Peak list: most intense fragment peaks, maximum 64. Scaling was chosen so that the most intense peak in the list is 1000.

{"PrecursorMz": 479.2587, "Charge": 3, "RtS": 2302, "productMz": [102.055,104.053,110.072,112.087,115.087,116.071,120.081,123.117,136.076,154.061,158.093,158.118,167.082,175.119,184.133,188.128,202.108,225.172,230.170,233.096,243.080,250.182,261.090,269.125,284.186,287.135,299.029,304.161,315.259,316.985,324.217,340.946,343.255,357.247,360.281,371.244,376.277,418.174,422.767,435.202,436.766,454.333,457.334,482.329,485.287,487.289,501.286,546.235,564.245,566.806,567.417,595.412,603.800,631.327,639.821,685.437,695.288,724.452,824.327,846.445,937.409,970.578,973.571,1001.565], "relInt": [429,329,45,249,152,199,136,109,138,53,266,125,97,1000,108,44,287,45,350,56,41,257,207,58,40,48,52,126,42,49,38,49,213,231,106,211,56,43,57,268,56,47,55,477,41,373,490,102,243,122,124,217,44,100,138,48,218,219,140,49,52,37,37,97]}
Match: [+229.1629]-LRLEMEMER
Match confidence: very strong, 99%
Other candidates: n/a
PTMs: a TMT 6/10/11-plex tag on the N-terminus; Chemical formula: C57[13C]4H107N16[15N]O18S2; Error: +1.2 ppm; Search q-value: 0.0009; Species: Mus musculus; Neutral mass: 1434.754 Da
Explained peaks: immonium E 102.06, immonium M 104.05, immonium R-NH3 112.09, y1-NH3 158.09, y1 175.12, cleaved tag 230.17, int. EM-CO 233.10, int. EM-H2O 243.08, b2++ 250.18, int. EM 261.09, y2-NH3 287.14, y2 304.16, a1 315.26, b1 343.26, b4++ 371.24, y3-NH3 418.17, y3 435.20, b5++ 436.77, b2-NH3 482.33, b6++ 501.29, y4-H2O 546.24, y4 564.25, b7++ 566.81, b3-NH3 595.41, b8++ 631.33, y5 695.29, b4-NH3 724.45, y6 824.33, y7 937.41, a6 973.57, b6 1001.57

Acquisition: Sample species: Mus musculus. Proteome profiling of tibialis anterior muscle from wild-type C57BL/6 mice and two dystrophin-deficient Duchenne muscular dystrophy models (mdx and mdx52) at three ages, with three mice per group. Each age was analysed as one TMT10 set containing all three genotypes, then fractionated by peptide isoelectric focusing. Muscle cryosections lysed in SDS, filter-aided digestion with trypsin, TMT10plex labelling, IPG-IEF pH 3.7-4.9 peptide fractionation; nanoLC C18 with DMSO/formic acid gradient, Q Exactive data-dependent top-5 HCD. Sample conditions: strain: C57BL/6 background; material: tibialis anterior muscle; health: mixed: healthy and Duchenne muscular dystrophy models; multiplexed genotypes: wild type, mdx, mdx52 (3 mice each); fraction: IEF fraction 72. enzyme=trypsin. Instrument: Q Exactive; fragmentation: HCD.